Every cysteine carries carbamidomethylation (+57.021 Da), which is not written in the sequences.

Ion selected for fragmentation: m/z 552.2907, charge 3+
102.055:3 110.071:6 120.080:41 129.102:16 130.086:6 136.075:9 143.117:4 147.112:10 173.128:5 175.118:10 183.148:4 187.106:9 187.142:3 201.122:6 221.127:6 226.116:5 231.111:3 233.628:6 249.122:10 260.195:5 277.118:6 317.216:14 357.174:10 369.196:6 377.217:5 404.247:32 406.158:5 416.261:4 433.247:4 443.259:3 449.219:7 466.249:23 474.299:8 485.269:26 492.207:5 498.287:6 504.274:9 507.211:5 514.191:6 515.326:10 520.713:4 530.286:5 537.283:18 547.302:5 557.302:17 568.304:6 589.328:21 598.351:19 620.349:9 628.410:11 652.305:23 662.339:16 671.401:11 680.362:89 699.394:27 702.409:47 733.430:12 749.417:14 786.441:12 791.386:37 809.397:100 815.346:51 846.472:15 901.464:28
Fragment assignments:
147.112	y1
260.195	y2
317.216	y3
404.247	y4
680.362	y6
809.397	y7
485.269	b4
598.351	b5
699.394	b6
846.472	b7
129.102	y1-H2O
130.086	y1-NH3
791.386	y7-H2O
671.401	a6
221.127	internal TF-CO
231.111	internal TF-H2O
249.122	internal TF
277.118	internal FE
357.174	internal LNE
406.158	internal FEE
102.055	immonium E
120.080	immonium F
Match: KLNELTFEEFSGLK
Confidence: 99%
Runners-up: nothing close
Mods: none
Chemical formula: C76H119N17O24
Monoisotopic mass: 1653.8614 Da
Mass error: -6.7 ppm
Bonds covered: 9 of 13
Neutral mass: 1653.850 Da
Order not fixed by the main ion series: K1-E4, E9-F10

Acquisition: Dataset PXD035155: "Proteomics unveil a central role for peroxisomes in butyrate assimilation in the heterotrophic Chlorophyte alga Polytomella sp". Sample species: Polytomella sp. SAG 198.80. Recorded for this sample: strain: SAG 198.80; material: cells; medium: HAP medium with acetate (1 gC/L); time: exponential growth phase. Digestion: trypsin. Data acquired on Q Exactive HF.